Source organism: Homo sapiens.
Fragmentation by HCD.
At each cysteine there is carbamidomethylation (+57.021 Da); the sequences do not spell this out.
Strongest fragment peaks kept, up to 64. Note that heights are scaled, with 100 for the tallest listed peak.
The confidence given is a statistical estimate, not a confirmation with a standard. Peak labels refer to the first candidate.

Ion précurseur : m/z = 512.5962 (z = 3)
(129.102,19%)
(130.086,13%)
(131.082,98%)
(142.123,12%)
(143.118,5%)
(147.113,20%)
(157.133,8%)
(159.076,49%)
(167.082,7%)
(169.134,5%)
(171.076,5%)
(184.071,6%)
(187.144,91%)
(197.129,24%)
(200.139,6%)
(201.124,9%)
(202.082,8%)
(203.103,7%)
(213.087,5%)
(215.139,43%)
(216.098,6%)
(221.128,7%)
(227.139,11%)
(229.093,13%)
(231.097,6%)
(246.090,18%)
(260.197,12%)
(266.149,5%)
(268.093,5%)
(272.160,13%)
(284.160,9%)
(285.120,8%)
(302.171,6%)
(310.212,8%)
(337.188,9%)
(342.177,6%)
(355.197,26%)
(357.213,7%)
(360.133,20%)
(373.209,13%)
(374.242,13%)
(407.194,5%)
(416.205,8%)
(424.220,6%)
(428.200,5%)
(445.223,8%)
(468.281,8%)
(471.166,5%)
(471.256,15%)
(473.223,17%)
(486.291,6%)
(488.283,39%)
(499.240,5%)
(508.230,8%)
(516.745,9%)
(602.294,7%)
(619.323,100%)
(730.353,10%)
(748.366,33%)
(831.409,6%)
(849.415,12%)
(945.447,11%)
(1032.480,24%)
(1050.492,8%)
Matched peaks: 619.32 = y5; 131.08 = a2; 187.14 = IT-CO internal; 159.08 = b2; 215.14 = IT internal; 488.28 = y4; 748.37 = y6; 355.20 = b4-H2O; 1032.48 = y9-H2O; 197.13 = IT-H2O internal; 360.13 = MNN internal; 147.11 = y1; 129.10 = y1-H2O; 246.09 = MN internal; 473.22 = y8-H2O²⁺; 471.26 = y4-NH3; 272.16 = b3; 374.24 = y3; 229.09 = NN internal; 373.21 = b4; 130.09 = y1-NH3; 260.20 = y2; 849.42 = y7; 945.45 = y8-H2O; 730.35 = y6-H2O; 284.16 = TLS-H2O internal; 201.12 = LS internal; 516.75 = y9-H2O²⁺; 202.08 = SN internal; 416.21 = y7-H2O²⁺; 1050.49 = y9; 468.28 = b5-H2O; 203.10 = TE-CO internal; 357.21 = y3-NH3; 602.29 = y5-NH3; 831.41 = y7-H2O; 231.10 = TE internal; 302.17 = TLS internal; 184.07 = SN-H2O internal; 342.18 = NNI internal; 486.29 = b5; 216.10 = NT internal; 213.09 = TE-H2O internal
Sequences that fit:
* SAITLSNTEMNNIK - 99%
PTMs: none
Molecular formula: C63H110N18O24S
Source protein: Aprataxin and PNK-like factor (APLF, Q8IW19)
Residues: 275-288
Species: Homo sapiens
Stretches of unproven order: S1-A2, S6-N7